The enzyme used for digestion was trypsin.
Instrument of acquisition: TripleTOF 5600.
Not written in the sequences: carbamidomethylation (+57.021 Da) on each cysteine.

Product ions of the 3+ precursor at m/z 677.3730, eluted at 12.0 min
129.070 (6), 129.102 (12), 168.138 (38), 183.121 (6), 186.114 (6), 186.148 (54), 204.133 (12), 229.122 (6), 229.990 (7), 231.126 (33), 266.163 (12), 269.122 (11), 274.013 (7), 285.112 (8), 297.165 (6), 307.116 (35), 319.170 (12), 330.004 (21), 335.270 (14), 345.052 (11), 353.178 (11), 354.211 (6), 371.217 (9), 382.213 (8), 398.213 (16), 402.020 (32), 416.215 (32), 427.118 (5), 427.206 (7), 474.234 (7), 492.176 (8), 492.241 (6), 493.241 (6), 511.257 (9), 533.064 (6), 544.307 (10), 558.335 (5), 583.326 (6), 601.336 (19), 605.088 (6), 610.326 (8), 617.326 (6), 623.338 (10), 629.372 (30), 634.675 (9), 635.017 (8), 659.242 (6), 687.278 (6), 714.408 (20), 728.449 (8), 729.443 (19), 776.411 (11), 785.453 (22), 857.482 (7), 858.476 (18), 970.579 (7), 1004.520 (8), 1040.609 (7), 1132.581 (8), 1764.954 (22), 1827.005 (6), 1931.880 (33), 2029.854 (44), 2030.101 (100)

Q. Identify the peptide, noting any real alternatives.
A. KHPNGLEVEQLAIGKPDGK
P(correct): 99%
Other candidates: none found

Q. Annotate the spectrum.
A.
| m/z | ion |
|---|---|
| 2030.10 | p+ |
| 416.22 | y4+ |
| 785.45 | y8+ |
| 1764.95 | y17+ |
| 714.41 | y7+ |
| 601.34 | y6+ |
| 204.13 | y2+ |
| 266.16 | b2+ |
| 129.10 | y1-H2O+ |
| 776.41 | b7+ |
| 544.31 | y5+ |
| 623.34 | b11++ |
| 511.26 | int. PNGLE |
| 634.68 | y18+++ |
| 1004.52 | b9+ |
| 1132.58 | b10+ |
| 382.21 | int. PNGL |
| 610.33 | int. PNGLEV |
| 583.33 | y6-H2O+ |
| 1827.01 | b17+ |